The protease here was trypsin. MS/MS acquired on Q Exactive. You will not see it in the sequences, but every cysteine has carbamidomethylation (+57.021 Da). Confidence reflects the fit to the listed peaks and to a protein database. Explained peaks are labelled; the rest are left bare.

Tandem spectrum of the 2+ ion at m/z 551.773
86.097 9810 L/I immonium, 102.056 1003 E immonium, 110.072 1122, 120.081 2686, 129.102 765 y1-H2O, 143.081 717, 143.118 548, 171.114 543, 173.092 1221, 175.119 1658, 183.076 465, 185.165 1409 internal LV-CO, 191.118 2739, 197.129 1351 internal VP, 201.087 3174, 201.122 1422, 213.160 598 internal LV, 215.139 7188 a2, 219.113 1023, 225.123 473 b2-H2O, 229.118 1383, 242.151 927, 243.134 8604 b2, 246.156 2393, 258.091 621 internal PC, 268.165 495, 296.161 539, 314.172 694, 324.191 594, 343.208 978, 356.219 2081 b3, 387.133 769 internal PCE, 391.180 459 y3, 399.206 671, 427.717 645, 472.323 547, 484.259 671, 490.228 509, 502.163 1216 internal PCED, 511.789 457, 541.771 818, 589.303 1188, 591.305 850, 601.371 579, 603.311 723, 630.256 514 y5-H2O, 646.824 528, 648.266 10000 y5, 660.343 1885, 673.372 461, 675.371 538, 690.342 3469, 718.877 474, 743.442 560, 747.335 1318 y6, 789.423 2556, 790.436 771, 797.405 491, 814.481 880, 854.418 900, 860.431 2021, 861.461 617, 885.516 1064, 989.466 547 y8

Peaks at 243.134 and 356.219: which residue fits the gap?
Here the gap is 113.085, a match for leucine or isoleucine (L/I) with its residue mass of 113.084.

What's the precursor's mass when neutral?
(m/z − 1.00728) × 2 = 1101.531 Da.

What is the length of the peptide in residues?
Its length is 9 residues.

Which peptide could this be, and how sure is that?
IELVPCEDK
How sure: 90%
Also possible: -

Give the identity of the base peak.
At m/z 648.266 the ion is y5, which denotes the last 5 residues (PCEDK), charge 1+.

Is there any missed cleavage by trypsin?
Zero missed sites.

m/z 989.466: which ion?
m/z 989.466 is due to y8, that is, the last 8 residues (ELVPCEDK), charge 1+.